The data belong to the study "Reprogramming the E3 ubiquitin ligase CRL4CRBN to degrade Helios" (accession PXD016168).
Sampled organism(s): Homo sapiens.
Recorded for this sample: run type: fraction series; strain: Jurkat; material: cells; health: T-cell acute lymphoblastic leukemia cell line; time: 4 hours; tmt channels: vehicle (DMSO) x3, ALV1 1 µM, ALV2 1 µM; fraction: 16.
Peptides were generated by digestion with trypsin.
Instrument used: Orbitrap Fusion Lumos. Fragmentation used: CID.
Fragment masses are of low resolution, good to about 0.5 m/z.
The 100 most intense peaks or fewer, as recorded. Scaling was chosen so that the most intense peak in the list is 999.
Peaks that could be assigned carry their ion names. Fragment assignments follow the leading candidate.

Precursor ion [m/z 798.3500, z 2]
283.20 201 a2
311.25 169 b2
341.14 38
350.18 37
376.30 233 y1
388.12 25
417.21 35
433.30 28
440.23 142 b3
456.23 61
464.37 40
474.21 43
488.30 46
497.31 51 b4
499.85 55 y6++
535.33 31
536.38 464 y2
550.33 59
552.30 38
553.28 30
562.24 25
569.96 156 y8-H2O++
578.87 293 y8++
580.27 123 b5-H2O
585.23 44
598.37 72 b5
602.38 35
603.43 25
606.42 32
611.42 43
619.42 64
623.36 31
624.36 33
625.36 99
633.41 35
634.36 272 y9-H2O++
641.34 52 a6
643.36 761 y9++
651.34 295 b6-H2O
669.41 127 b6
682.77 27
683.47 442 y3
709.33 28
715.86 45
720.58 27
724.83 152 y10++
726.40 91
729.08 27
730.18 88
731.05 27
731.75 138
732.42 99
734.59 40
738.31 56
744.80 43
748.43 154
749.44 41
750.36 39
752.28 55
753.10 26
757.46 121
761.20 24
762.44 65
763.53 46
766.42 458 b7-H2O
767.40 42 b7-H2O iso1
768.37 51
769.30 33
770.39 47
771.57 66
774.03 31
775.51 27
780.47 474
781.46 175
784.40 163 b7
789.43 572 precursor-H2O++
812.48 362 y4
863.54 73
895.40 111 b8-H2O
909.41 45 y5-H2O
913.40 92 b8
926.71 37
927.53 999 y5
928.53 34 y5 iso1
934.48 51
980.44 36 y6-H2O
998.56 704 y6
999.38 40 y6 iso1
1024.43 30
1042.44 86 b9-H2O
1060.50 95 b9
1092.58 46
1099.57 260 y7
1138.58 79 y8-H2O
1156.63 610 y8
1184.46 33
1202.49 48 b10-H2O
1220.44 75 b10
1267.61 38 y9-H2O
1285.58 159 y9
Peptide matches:
#1 FYEGTADEM(ox)C(cam)K(tmt): confident, 99%
Calculated monoisotopic mass: 1594.6846 Da
Precursor mass error: +0.5 ppm
Matched intensity: 73%
Bonds covered: 10 of 10
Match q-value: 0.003
Measured neutral mass: 1594.685 Da